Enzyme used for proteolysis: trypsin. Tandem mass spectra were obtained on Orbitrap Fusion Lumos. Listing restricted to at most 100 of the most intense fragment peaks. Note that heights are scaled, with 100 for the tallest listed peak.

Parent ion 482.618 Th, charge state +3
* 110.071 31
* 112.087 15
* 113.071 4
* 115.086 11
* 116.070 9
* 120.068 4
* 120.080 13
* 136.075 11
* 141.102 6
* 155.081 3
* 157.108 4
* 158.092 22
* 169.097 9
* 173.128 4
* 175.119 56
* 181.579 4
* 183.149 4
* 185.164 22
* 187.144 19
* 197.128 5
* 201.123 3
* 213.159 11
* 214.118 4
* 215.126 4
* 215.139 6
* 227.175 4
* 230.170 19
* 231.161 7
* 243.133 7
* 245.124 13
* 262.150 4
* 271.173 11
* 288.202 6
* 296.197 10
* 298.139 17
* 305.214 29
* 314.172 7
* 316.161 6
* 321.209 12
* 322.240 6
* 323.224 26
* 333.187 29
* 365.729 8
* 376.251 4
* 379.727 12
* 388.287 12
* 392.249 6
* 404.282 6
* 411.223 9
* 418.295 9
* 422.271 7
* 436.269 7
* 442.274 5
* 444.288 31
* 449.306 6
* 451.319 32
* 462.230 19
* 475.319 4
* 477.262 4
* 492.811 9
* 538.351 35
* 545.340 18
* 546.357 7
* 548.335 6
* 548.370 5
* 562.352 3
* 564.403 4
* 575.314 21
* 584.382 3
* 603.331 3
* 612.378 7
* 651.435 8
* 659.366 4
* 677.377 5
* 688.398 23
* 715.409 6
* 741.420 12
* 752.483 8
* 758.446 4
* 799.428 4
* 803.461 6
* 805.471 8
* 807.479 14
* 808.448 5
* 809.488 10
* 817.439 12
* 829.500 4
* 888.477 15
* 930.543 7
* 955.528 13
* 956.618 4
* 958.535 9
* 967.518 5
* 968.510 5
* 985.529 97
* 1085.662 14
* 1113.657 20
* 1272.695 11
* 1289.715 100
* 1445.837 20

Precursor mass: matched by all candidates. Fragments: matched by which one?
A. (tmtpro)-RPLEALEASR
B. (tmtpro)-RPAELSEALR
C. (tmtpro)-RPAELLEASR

C, (tmtpro)-RPAELLEASR. Matched b and y ions stand at 11 for A, 11 for B and 15 for C.

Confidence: very strong
Labelled peaks:
112.087: Imm-R-NH3
157.108: y1-H2O+
158.092: y1-NH3+
175.119: y1+
231.161: b1++
245.124: y2-NH3+
262.150: y2+
271.173: b2-NH3++
298.139: int PAE
305.214: tag ion
314.172: int AEL
316.161: y3-NH3+
333.187: y3+
379.727: b4++
411.223: int PAEL
436.269: b5++
462.230: y4+
492.811: b6++
575.314: y5+
612.378: b3-NH3+
688.398: y6+
741.420: b4-NH3+
758.446: b4+
799.428: y7-H2O+
817.439: y7+
888.477: y8+
967.518: y9-H2O+
968.510: y9-NH3+
985.529: y9+
1085.662: a7+
1113.657: b7+
1445.837: precursor+